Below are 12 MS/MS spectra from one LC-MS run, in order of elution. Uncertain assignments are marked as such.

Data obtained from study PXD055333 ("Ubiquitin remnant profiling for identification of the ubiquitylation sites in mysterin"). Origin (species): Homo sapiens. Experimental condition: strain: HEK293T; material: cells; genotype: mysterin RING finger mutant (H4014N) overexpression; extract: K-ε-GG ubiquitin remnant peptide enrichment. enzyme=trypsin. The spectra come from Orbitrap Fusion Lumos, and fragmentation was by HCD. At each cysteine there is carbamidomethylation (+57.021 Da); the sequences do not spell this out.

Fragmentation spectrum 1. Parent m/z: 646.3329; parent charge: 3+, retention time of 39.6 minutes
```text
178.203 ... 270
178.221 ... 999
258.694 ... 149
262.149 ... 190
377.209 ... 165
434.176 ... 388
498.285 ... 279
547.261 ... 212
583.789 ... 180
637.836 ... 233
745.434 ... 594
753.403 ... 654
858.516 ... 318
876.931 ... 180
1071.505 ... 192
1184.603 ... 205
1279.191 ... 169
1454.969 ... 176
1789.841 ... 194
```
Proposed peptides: {"ERVEEK(gg)EGIPPQQQR": "tentative, 60%", "anything else": "tentative, 40%"}
Peak identities: 753.403 -> y6, 377.209 -> y6^2+, 1071.505 -> b8, 1184.603 -> b9, 583.789 -> b9-H2O^2+

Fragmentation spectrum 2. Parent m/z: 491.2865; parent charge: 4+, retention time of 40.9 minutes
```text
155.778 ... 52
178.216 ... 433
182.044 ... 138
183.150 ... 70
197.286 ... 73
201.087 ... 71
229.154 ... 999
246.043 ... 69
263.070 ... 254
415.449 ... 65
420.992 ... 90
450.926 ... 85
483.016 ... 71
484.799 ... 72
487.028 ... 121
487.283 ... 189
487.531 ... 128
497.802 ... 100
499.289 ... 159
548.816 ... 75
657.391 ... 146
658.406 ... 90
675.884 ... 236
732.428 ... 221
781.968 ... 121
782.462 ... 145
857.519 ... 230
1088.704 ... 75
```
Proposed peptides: {"KAAEVLNK(gg)HSLSGRPLK": "fairly confident, 90%"}
Calculated mass: 1961.1170 Da
Error: -0.1 ppm
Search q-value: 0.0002
Protein: Heterogeneous nuclear ribonucleoprotein M (HNRNPM, P52272)
Peak identities: 857.519 -> y8, 497.802 -> y9^2+, 675.884 -> y11^2+, 450.926 -> y11^3+, 732.428 -> y12^2+, 781.968 -> y13^2+, 499.289 -> b5, 487.028 -> parent-NH3^4+, 487.283 -> parent-NH3^4+ isotope, 487.531 -> parent-NH3^4+ 2nd isotope

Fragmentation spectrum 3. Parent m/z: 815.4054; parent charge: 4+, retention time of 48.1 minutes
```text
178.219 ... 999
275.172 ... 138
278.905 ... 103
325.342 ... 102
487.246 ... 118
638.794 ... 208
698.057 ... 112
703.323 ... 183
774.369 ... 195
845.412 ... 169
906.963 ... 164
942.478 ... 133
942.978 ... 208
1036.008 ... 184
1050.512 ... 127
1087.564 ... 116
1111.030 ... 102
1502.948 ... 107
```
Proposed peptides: {"KESKEEETSIDVAGKPNEVTK(gg)AAESPDQK": "leaning, 70%", "KESKEEETSIDVAGK(gg)PNEVTKAAESPDQK": "doubtful, 20%"}
The site of the modification is ambiguous.
Protein: Monocarboxylate transporter 1 (SLC16A1, P53985)
Peak identities (best match): 275.172 -> y2, 487.246 -> y4, 703.323 -> y6, 774.369 -> y7, 845.412 -> y8, 906.963 -> y16^2+, 942.478 -> y17^2+, 638.794 -> b11^2+, 1036.008 -> b19^2+, 942.978 -> y17^2+ isotope

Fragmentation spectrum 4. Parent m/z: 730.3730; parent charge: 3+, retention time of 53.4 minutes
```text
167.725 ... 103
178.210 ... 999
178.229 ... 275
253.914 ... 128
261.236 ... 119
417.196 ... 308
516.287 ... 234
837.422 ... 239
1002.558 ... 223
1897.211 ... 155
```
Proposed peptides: {"FRREEDAEK(gg)AVIDLNNR": "tentative, 60%", "anything else": "tentative, 40%"}
Peak identities: 516.287 -> y4, 417.196 -> b6^2+, 837.422 -> b13^2+

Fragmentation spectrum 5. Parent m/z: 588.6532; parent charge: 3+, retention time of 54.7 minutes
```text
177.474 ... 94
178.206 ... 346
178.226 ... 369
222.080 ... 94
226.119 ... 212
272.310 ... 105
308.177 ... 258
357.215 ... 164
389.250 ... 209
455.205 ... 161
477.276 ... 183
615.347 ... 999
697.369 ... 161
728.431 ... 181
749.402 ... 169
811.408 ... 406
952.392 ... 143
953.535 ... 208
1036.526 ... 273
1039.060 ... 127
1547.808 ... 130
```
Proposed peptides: {"KLDPGWNPQIPEK(gg)K": "fairly confident, 90%"}
Calculated mass: 1762.9366 Da
Error: +0.7 ppm
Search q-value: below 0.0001
Protein: Acyl-CoA-binding domain-containing protein 6 (ACBD6, Q9BR61)
Peak identities: 389.250 -> y2, 615.347 -> y4, 308.177 -> y4^2+, 728.431 -> y5, 953.535 -> y7, 477.276 -> y7^2+, 357.215 -> b3, 697.369 -> b6, 811.408 -> b7, 1036.526 -> b9, 226.119 -> int. PQ, 455.205 -> int. PGWN

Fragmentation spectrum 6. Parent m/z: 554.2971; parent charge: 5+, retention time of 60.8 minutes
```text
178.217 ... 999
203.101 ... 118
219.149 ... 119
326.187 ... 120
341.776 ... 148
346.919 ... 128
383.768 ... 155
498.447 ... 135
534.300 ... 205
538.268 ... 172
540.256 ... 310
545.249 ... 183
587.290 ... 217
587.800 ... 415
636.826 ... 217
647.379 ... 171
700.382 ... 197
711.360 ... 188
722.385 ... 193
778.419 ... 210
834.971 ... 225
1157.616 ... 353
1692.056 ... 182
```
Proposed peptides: {"VKETTYYDVLGVK(gg)PNATQEELKK": "tentative, 60%", "anything else": "tentative, 40%"}
Peak identities: 1157.616 -> y10, 700.382 -> y11^2+, 778.419 -> y13^2+, 834.971 -> y14^2+, 722.385 -> b6

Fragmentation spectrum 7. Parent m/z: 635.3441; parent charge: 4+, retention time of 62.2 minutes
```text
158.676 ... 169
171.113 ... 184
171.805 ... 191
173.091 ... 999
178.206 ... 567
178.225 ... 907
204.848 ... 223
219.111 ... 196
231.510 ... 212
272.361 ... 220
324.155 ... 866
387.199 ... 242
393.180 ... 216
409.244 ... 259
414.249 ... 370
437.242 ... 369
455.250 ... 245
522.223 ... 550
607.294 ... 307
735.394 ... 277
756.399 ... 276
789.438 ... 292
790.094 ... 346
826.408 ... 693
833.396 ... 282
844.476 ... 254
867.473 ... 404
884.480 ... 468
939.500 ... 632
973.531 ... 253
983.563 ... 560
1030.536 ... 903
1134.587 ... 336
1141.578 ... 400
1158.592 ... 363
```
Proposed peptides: {"TAVSGIRPENLK(gg)QGEELEVVQK": "fairly confident, 90%"}
Calculated mass: 2537.3449 Da
Error: +0.9 ppm
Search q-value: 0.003
Protein: RNA exonuclease 4 (REXO4, Q9GZR2)
Peak identities: 844.476 -> y7, 973.531 -> y8, 1030.536 -> y9, 1158.592 -> y10, 756.399 -> y19^3+, 789.438 -> y20^3+, 173.091 -> b2, 1141.578 -> y10-NH3

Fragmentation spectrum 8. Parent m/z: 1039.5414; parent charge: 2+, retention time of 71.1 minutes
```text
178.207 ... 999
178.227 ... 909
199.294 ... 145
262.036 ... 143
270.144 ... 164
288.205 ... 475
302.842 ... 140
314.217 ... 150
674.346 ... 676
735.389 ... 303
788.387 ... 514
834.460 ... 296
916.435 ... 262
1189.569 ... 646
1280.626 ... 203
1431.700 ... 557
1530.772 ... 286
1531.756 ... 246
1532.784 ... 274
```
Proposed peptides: {"LSSLFVK(gg)CLQNPSSDIR": "fairly confident, 90%"}
Calculated mass: 2077.0626 Da
Error: +2.7 ppm
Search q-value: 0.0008
Protein: Stalled ribosome sensor GCN1 (GCN1, Q92616)
Peak identities: 288.205 -> y2, 674.346 -> y6, 788.387 -> y7, 916.435 -> y8, 1189.569 -> y10, 1431.700 -> y11, 1530.772 -> y12, 270.144 -> b3-H2O

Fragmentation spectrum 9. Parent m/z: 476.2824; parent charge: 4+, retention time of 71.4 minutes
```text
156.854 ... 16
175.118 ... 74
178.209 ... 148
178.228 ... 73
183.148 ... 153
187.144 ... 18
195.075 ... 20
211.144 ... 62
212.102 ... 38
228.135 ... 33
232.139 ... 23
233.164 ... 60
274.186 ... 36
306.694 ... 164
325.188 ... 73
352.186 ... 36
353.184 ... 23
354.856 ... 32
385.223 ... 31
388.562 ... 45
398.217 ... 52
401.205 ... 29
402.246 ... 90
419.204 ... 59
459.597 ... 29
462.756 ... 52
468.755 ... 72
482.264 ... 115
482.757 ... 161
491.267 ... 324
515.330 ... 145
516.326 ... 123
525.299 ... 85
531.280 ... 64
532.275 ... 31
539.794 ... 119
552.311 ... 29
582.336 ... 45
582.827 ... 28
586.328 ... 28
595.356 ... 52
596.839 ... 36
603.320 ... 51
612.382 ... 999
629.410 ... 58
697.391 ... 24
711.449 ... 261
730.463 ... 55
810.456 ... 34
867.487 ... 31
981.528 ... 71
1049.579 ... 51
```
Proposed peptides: {"FLHGK(gg)LGNPIVPLNIR": "confident, 99%"}
Calculated mass: 1901.0999 Da
Error: +0.3 ppm
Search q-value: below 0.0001
Protein: DNA-dependent protein kinase catalytic subunit (PRKDC, P78527)
Peak identities: 175.118 -> y1, 402.246 -> y3, 515.330 -> y4, 612.382 -> y5, 306.694 -> y5^2+, 711.449 -> y6, 398.217 -> b3, 810.456 -> b6, 867.487 -> b7, 981.528 -> b8, 491.267 -> b8^2+, 539.794 -> b9^2+, 385.223 -> y3-NH3, 595.356 -> y5-NH3, 482.264 -> b8-H2O^2+, 482.757 -> b8-NH3^2+, 531.280 -> b9-NH3^2+, 233.164 -> a2, 183.148 -> int. PI-CO, 211.144 -> int. PI, 212.102 -> int. NP, 228.135 -> int. LN, 325.188 -> int. NPI

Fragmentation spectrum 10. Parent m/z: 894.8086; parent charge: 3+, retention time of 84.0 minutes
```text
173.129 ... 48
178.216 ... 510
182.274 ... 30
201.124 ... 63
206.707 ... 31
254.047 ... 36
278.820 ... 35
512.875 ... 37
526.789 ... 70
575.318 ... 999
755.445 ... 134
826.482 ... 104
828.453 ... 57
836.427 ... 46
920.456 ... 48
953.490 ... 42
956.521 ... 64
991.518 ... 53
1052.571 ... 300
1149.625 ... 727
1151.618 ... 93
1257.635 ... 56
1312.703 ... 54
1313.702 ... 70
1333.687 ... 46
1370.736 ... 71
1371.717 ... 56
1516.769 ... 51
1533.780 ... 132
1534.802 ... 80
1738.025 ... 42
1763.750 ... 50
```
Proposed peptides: {"SINDLK(gg)NTSGLLYPPEAPELQIR": "fairly confident, 90%"}
Calculated mass: 2681.4024 Da
Error: +0.6 ppm
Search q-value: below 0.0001
Protein: Trafficking protein particle complex subunit 8 (TRAPPC8, Q9Y2L5)
Peak identities: 755.445 -> y6, 826.482 -> y7, 1052.571 -> y9, 526.789 -> y9^2+, 1149.625 -> y10, 575.318 -> y10^2+, 1312.703 -> y11, 201.124 -> b2, 1257.635 -> b11, 1370.736 -> b12, 1533.780 -> b13, 1516.769 -> b13-NH3, 920.456 -> b16-NH3^2+, 173.129 -> a2, 1313.702 -> y11 isotope

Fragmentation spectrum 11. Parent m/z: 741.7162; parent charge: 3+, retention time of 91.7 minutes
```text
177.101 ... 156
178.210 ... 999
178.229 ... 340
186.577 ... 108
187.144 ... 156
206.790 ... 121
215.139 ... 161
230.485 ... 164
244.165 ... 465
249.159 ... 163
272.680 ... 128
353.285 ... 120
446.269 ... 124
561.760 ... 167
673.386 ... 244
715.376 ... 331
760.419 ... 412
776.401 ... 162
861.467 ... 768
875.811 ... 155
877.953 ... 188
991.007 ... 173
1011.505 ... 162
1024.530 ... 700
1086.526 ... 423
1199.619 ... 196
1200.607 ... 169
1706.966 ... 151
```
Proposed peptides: {"GFTDK(gg)LFYIYTSGTTGLPK": "fairly confident, 90%"}
Calculated mass: 2222.1259 Da
Error: +0.4 ppm
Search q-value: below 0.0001
Protein: Long-chain fatty acid transport protein 4 (SLC27A4, Q6P1M0)
Peak identities: 244.165 -> y2, 673.386 -> y7, 760.419 -> y8, 861.467 -> y9, 1024.530 -> y10, 1086.526 -> b8, 1199.619 -> b9, 249.159 -> y5-H2O^2+, 715.376 -> y13-H2O^2+, 177.101 -> a2

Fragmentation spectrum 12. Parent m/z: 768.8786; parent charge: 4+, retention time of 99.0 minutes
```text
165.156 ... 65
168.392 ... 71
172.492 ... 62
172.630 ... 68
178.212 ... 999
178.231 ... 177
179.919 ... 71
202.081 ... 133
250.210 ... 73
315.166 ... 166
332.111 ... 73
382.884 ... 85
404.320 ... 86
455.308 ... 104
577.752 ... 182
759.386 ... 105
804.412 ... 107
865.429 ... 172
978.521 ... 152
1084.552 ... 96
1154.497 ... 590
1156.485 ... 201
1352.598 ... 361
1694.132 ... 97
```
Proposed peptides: {"NSLLDDLHSAILK(gg)WPTPECEMVAYR": "tentative, 60%", "anything else": "tentative, 40%"}
Peak identities: 1154.497 -> y9, 577.752 -> y9^2+, 1352.598 -> y11, 202.081 -> b2, 315.166 -> b3